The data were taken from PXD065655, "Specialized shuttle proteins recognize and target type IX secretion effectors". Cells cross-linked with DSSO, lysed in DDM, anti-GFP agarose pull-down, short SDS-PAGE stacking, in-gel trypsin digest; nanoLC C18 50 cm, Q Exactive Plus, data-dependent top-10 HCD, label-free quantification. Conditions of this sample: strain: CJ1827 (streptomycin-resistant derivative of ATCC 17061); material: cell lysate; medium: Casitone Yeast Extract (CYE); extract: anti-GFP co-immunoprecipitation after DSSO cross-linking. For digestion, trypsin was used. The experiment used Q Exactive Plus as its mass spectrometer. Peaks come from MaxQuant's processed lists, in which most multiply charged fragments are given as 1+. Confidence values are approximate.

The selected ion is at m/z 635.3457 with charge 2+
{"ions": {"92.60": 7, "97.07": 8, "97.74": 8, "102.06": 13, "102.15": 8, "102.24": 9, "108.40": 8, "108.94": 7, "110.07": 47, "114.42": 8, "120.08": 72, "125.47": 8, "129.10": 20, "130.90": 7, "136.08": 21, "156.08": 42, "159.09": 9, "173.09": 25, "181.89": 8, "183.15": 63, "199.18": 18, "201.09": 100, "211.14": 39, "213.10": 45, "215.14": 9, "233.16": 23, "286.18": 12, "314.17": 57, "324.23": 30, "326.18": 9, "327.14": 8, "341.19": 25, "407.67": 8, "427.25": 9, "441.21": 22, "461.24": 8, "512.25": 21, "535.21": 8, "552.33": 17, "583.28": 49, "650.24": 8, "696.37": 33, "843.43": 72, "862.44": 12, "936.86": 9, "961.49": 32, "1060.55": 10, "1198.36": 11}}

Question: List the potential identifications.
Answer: AEILFLAADLGH, 0.99

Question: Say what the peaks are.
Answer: 102.06 (E immonium), 110.07 (H immonium), 120.08 (F immonium), 156.08 (y1), 173.09 (a2), 201.09 (b2), 213.10 (y2), 286.18 (a3), 314.17 (b3), 326.18 (y3), 427.25 (b4), 441.21 (y4), 512.25 (y5), 583.28 (y6), 696.37 (y7), 843.43 (y8)

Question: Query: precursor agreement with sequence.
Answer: Calculated m/z 635.3455 implies an error of +0.3 ppm.

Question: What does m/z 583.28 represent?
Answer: m/z 583.28 is due to y6, that is, the last 6 residues (AADLGH), charge 1+.